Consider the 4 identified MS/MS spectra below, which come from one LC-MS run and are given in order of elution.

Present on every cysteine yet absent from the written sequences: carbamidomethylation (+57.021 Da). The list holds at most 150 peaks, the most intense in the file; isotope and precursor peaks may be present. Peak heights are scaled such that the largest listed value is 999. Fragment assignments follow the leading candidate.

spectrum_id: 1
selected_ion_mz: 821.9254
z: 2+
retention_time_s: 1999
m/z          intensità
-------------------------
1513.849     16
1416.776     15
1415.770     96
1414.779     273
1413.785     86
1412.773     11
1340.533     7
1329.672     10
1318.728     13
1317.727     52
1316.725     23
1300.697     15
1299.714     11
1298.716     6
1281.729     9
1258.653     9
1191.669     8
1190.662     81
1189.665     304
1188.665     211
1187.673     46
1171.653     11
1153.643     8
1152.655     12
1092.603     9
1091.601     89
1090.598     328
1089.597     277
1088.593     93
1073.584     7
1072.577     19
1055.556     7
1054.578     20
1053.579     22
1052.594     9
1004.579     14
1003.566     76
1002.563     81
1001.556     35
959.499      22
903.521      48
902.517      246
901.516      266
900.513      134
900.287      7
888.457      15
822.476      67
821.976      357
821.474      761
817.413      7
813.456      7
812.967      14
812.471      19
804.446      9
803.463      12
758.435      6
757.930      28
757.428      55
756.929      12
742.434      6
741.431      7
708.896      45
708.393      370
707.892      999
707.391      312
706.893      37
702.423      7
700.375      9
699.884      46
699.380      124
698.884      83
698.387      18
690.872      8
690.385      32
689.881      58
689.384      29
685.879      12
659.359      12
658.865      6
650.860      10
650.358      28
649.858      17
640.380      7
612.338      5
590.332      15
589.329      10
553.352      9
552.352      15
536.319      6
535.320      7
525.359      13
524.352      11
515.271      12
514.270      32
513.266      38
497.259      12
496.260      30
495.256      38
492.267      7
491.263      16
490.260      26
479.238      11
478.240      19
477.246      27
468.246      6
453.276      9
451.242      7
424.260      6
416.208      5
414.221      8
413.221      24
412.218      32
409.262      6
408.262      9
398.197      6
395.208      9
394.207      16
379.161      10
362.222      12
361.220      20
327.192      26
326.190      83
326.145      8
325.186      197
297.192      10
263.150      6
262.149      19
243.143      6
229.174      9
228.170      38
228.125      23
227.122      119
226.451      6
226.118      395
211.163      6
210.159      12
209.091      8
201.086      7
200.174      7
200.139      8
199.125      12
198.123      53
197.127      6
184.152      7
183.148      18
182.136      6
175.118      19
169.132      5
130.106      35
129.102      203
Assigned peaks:
* 175.118 = y(1) +R
* 817.413 = y(8)
* 888.457 = y(9) +A
* 959.499 = y(10) +A
* 1072.577 = y(11) +I
* 1258.653 = y(13) +GE
* 1329.672 = y(14) +A
* 201.086 = b(2) +EA
* 1055.556 = y(11)-NH3
* 1073.584 = y(11) isotope
Leading candidate: EAIAGEIAASNDAIAAR
How sure: strong, 90%
Error: +2.5 ppm
Explained intensity: 1%
Bonds covered: 8 of 16
Order not fixed by the main ion series: E1-A2, G5-E6, S10-A16
Likely co-fragmented peptide: KVPQVSTPTLVEVSR, 2+, precursor 820.47. Ions: b(2) 228.170, y(2) 262.149, y(3) 361.220, y(4) 490.260, b(5) 552.352, y(5) 589.329, y(7) 803.463, y(8) 900.513, y(10) 1088.593, y(11) 1187.673, y(13) 1412.773

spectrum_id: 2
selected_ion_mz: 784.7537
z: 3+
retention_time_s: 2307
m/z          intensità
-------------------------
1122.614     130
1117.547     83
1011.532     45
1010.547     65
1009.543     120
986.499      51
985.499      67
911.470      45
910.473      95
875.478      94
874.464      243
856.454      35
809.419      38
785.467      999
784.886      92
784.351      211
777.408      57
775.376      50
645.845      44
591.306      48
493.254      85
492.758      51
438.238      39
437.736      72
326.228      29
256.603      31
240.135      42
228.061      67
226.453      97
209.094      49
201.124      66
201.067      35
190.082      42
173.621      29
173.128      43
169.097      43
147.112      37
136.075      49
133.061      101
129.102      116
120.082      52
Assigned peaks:
* 147.112 = y(1) +K
* 591.306 = y(5)
* 777.408 = y(7) +SV
* 874.464 = y(8) +P
* 437.736 = y(8) 2+
* 1117.547 = y(10) +DQ
* 201.124 = b(2) +VT
* 910.473 = b(8)
* 1009.543 = b(9) +V
* 1122.614 = b(10) +L
* 129.102 = y(1)-H2O
* 856.454 = y(8)-H2O
* 985.499 = y(9)-NH3
* 492.758 = y(9)-H2O 2+
* 493.254 = y(9)-NH3 2+
* 240.135 = b(3)-H2O
* 173.128 = a(2)
* 120.082 = F immonium
* 136.075 = Y immonium
* 438.238 = y(8) 2+ isotope
* 911.470 = b(8) isotope
* 986.499 = y(9)-NH3 isotope
* 1010.547 = b(9) isotope
Leading candidate: VTGFYKDVVLLDQPSVSDNKK
How sure: strong, 90%
Error: +0.8 ppm
Explained intensity: 45%
Bonds covered: 9 of 20
Order not fixed by the main ion series: V1-T2, G3-V8, D12-Q13, S15-V16, S17-K20

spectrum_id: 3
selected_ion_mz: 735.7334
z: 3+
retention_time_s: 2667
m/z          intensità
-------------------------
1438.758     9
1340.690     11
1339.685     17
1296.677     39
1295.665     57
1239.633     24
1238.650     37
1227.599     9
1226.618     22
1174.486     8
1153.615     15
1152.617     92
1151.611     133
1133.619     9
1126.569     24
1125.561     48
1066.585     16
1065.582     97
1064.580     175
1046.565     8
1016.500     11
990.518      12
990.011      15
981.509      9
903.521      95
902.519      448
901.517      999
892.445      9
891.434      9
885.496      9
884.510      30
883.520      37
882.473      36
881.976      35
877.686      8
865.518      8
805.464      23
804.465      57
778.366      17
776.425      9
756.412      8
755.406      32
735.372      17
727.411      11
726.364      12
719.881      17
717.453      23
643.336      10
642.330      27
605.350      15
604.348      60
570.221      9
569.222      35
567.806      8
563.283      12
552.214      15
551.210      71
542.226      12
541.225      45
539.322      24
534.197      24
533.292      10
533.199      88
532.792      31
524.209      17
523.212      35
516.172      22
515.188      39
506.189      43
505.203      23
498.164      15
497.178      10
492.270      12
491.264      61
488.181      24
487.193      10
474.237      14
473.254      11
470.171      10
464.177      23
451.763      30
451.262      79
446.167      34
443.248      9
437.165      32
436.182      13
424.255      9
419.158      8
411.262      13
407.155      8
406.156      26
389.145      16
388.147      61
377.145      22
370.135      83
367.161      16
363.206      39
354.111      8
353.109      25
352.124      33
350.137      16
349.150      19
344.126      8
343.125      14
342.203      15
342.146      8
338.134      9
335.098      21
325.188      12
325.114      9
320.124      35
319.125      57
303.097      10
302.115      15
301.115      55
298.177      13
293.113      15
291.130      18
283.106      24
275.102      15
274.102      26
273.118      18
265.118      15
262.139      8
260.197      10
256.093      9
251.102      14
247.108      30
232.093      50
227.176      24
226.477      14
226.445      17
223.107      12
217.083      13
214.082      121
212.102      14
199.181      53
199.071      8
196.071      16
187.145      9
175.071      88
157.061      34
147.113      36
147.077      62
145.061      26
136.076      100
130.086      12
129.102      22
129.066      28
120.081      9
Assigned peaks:
* 363.206 = y(3) +STR
* 778.366 = y(8)
* 891.434 = y(9) +I
* 1125.561 = y(11) +PH
* 563.283 = y(11) 2+
* 1226.618 = y(12) +T
* 1339.685 = y(13) +L
* 1438.758 = y(14) +V
* 719.881 = y(14) 2+
* 776.425 = y(15) 2+ +L
* 881.976 = y(17) 2+ +PN
* 990.011 = y(19) 2+ +DT
* 1046.565 = y(20) 2+ +L
* 227.176 = b(2) +LL
* 342.203 = b(3) +D
* 443.248 = b(4) +T
* 474.237 = y(4)-H2O
* 981.509 = y(19)-NH3 2+
* 199.181 = a(2)
* 882.473 = y(17) 2+ isotope
* 892.445 = y(9) isotope
* 990.518 = y(19) 2+ isotope
* 1126.569 = y(11) isotope
* 1340.690 = y(13) isotope
Leading candidate: LLDTPNLVLTPHIASAGESTR
How sure: strong, 90%
Error: -0.8 ppm
Explained intensity: 9%
Bonds covered: 12 of 20
Order not fixed by the main ion series: P5-N6, P11-H12, A14-E18, S19-R21

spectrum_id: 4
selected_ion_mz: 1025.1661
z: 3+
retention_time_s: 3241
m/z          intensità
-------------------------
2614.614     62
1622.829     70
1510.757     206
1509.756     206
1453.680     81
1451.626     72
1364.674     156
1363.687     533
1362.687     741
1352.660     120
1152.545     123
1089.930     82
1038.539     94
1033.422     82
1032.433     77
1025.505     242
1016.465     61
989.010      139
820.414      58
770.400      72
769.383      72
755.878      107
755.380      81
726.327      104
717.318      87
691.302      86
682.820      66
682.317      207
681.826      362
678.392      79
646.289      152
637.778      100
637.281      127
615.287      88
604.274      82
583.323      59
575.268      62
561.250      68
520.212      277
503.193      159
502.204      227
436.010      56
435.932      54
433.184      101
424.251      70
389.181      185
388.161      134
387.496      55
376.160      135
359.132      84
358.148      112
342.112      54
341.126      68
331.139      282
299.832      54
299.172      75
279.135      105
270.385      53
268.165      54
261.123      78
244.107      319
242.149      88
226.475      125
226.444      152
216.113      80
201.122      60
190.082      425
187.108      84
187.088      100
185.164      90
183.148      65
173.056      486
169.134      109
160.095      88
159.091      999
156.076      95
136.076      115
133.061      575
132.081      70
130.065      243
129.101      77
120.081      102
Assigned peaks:
* 678.392 = y(5)
* 1152.545 = y(9)
* 1362.687 = y(11) +PI
* 1509.756 = y(12) +F
* 755.380 = y(12) 2+
* 1622.829 = y(13) +I
* 604.274 = b(6)
* 691.302 = b(7) +S
* 1451.626 = b(15)
* 268.165 = b(3)-H2O
* 120.081 = F immonium
* 136.076 = Y immonium
* 755.878 = y(12) 2+ isotope
* 1363.687 = y(11) isotope
* 1510.757 = y(12) isotope
Leading candidate: ATLGNM(+15.99)SPEFGSTAAIFPIDEETINYLR
How sure: strong, 90%
Error: +0.5 ppm
Explained intensity: 22%
Bonds covered: 7 of 27
Order not fixed by the main ion series: A1-M6, P8-A15, P18-I19, D20-T23, I24-R28

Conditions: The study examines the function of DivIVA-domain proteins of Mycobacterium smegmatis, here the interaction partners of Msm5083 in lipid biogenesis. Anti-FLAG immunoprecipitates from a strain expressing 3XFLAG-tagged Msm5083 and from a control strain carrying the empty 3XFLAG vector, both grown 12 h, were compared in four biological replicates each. Conditions of this sample: organism: Mycobacterium smegmatis; material: cell lysate immunoprecipitate; treatment: anti-FLAG pull-down; time: 12 h growth. Protease used: trypsin. Setup: orbitrap, HCD.